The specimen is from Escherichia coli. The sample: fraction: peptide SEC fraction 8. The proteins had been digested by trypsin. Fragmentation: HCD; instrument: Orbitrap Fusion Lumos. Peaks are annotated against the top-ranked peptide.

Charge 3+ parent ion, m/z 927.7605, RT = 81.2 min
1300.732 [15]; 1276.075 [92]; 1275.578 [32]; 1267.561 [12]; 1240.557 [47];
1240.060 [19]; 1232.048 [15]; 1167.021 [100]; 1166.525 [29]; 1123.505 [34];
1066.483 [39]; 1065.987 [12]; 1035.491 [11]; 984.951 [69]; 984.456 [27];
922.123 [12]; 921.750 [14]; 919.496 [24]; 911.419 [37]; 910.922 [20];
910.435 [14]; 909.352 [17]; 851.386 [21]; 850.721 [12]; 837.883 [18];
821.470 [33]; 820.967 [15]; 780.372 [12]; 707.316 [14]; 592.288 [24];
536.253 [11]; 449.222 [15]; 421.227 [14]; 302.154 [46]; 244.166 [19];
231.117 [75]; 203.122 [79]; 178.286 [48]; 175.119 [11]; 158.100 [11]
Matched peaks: {"1167.021": "y20²⁺", "1276.075": "y22²⁺", "203.122": "a2", "231.117": "b2", "984.951": "y17²⁺", "1240.557": "y21²⁺", "302.154": "b3", "1066.483": "y18²⁺", "911.419": "y16²⁺", "1123.505": "y19²⁺", "592.288": "y5", "837.883": "y15²⁺", "1232.048": "y21-NH3²⁺", "449.222": "b4", "707.316": "y6", "921.750": "p-H2O³⁺", "421.227": "a4", "780.372": "y14²⁺", "1267.561": "y22-NH3²⁺", "175.119": "y1", "536.253": "b5", "1035.491": "y9"}
Best candidate: MVAFSNYFFDTTQGHSQIN(deam)GC(cam)TVR (confidence 0.90)
PTMs: deamidation on N19 and carbamidomethylation on C21
Elemental formula: C121H177N33O39S2
Monoisotopic mass: 2780.2323 Da
Matched intensity: 67%
Bonds covered: 13 of 23